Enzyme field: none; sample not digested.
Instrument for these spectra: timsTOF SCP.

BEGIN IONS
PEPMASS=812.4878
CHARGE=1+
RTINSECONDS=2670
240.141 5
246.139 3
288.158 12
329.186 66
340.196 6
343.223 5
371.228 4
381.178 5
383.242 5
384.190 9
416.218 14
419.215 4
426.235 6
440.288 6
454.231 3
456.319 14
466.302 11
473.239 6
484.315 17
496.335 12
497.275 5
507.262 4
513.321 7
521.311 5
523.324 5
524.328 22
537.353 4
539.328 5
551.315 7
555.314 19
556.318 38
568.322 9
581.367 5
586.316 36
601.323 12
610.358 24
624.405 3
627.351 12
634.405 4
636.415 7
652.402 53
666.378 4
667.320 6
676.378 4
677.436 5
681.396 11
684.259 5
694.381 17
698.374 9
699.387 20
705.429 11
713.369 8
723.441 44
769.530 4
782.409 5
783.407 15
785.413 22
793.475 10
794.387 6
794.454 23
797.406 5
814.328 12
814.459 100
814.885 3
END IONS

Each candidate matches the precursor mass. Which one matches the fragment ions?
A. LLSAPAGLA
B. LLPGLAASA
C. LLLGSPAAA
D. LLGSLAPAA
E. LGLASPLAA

The answer is C. Matches (b and y ions) = 4 for A, 4 for B, 9 for C, 7 for D and 5 for E.

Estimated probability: 0.99
Peaks accounted for: 329.186 -> y(4)+; 371.228 -> int. LLGS; 416.218 -> y(5)+; 456.319 -> a(5)+; 466.302 -> b(5)-H2O+; 473.239 -> y(6)+; 484.315 -> b(5)+; 568.322 -> y(7)-H2O+; 581.367 -> b(6)+; 586.316 -> y(7)+; 624.405 -> a(7)+; 634.405 -> b(7)-H2O+; 652.402 -> b(7)+; 681.396 -> y(8)-H2O+; 699.387 -> y(8)+; 705.429 -> b(8)-H2O+; 723.441 -> b(8)+; 794.454 -> precursor-H2O+